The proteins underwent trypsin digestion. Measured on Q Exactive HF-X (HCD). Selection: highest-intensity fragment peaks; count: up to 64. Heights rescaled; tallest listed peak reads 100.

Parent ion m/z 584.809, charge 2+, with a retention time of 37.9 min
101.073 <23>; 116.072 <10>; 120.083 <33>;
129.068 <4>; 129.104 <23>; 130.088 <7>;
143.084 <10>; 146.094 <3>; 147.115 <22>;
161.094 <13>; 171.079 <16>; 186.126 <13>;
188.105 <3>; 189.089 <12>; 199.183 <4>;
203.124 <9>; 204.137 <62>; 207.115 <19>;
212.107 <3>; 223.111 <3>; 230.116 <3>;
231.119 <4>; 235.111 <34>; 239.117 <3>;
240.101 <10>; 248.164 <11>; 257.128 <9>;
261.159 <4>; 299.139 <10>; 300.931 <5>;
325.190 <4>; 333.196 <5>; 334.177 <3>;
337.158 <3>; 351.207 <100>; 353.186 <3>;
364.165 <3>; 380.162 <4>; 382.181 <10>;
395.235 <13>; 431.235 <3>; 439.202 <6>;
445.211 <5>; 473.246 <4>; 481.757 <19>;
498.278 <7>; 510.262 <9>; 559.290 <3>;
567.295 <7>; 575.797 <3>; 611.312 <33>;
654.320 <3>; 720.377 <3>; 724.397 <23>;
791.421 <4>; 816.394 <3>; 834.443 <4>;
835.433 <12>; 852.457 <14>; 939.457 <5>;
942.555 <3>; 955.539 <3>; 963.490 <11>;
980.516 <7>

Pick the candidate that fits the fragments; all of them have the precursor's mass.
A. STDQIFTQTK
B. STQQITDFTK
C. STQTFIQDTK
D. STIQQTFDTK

It's B: STQQITDFTK.

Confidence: 90%
Assigned peaks:
| m/z | ion |
|---|---|
| 101.07 | Q immonium |
| 120.08 | F immonium |
| 129.10 | y1-H2O+ |
| 130.09 | y1-NH3+ |
| 147.12 | y1+ |
| 161.09 | a2+ |
| 171.08 | b2-H2O+ |
| 189.09 | b2+ |
| 248.16 | y2+ |
| 299.14 | b3-H2O+ |
| 395.24 | y3+ |
| 445.21 | b4+ |
| 481.76 | y8-H2O++ |
| 510.26 | y4+ |
| 575.80 | p-H2O++ |
| 611.31 | y5+ |
| 724.40 | y6+ |
| 834.44 | y7-H2O+ |
| 835.43 | y7-NH3+ |
| 852.46 | y7+ |
| 963.49 | y8-NH3+ |
| 980.52 | y8+ |